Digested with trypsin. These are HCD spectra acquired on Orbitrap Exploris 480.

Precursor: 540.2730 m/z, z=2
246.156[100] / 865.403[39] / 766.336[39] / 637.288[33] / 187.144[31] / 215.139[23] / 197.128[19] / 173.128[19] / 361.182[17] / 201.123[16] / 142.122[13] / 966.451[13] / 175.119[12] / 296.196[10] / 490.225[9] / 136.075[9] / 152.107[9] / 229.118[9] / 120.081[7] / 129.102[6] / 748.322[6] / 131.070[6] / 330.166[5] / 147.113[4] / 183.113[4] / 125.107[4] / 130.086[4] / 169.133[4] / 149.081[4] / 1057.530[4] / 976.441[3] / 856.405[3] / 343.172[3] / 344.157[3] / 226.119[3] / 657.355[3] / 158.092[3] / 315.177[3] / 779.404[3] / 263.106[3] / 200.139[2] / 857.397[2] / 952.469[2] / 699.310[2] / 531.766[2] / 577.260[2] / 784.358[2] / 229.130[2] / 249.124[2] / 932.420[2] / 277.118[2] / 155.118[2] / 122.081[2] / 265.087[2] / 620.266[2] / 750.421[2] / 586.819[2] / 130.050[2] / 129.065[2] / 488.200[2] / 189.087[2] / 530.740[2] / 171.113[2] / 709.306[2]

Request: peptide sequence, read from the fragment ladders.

The neutral mass calculated from the precursor m/z 540.2730 and charge 2+ is 1078.531 Da.

y ladder as read from the C-terminus, with water plus a proton (19.018) as the base:
y1 175.119: +156.101 = R
y2 246.156: +71.037 = A
y3 361.182: +115.026 = possibly D
y4 490.225: +129.043 = E
y5 637.288: +147.063 = F
y6 766.336: +129.048 = E
y7 865.403: +99.067 = V
y8 966.451: +101.048 = T
Final y -> MH+: 113.09 = L/I

Reading, N- to C-terminus: LTVEFE{115.026}AR (unresolved stretches are given as masses). Leu and Ile weigh the same, so both are written L.

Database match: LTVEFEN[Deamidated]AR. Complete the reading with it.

115.026 Da is N[Deamidated], whose residues add up to 115.027.
Calculated mass 1078.529 Da; observed 1078.531 Da.

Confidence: high, 99%
Identified fragments:
y2	246.156
y7	865.403
y6	766.336
y5	637.288
a2	187.144
b2	215.139
b2-H2O	197.128
internal TV-CO	173.128
y3	361.182
internal TV	201.123
y8	966.451
y1	175.119
b3-H2O	296.196
y4	490.225
internal VE	229.118
F immonium	120.081
y6-H2O	748.322
internal TVE	330.166
internal TV-H2O	183.113
y3-H2O	343.172
y3-NH3	344.157
y1-NH3	158.092
y2-NH3	229.130
internal EF-CO	249.124
internal EF	277.118
y5-NH3	620.266